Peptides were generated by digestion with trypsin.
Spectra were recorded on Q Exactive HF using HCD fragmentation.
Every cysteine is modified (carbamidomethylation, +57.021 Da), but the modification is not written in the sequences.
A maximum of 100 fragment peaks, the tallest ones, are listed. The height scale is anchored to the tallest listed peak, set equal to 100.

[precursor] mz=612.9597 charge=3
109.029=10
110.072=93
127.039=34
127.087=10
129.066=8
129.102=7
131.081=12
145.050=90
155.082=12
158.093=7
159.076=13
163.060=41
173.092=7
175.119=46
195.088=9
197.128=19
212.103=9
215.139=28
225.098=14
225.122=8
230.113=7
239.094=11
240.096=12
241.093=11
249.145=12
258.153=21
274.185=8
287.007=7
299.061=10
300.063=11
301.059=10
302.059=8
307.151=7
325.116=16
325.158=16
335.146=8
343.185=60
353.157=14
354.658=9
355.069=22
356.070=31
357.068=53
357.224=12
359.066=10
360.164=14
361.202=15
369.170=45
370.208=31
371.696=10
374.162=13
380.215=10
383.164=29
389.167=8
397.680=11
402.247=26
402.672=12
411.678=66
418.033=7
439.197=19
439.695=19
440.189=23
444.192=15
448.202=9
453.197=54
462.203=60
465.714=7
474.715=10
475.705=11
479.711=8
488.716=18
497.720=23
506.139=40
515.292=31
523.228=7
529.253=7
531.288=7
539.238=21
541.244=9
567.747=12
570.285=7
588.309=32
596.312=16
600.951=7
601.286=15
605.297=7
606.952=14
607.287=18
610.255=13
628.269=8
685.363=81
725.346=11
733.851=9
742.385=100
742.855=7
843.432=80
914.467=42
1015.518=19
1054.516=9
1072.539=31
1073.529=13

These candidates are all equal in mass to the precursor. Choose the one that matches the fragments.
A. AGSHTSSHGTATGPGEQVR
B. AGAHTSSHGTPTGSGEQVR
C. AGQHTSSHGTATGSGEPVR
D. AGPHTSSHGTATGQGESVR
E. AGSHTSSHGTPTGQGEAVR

Answer: A

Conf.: 0.99
Matched peaks: y7 (742.385) | immonium H (110.072) | y6 (685.363) | y8 (843.432) | b9++ (411.678) | y6++ (343.185) | b10++ (462.203) | b10-H2O++ (453.197) | y1 (175.119) | y9 (914.467) | y5 (588.309) | y11 (1072.539) | b8++ (383.164) | y3 (402.247) | b11++ (497.720) | b12-H2O++ (539.238) | y10 (1015.518) | p-NH3+++ (607.287) | b11-H2O++ (488.716) | b4 (353.157) | p-H2O+++ (606.952) | int. SH (225.098) | b7-H2O (610.255) | b8-H2O++ (374.162) | int. GT (159.076) | b9-H2O++ (402.672) | int. GT-CO (131.081) | int. GP (155.082) | b13-H2O++ (567.747) | y7++ (371.696) | int. GP-CO (127.087) | y15-H2O++ (733.851) | int. GPG (212.103) | int. HG (195.088) | b2 (129.066) | b4-H2O (335.146) | y2 (274.185) | b7 (628.269) | y12++ (605.297) | b6-H2O (523.228) | y15++ (742.855) | int. GTA (230.113) | int. TA (173.092) | y4 (531.288) | y1-NH3 (158.093)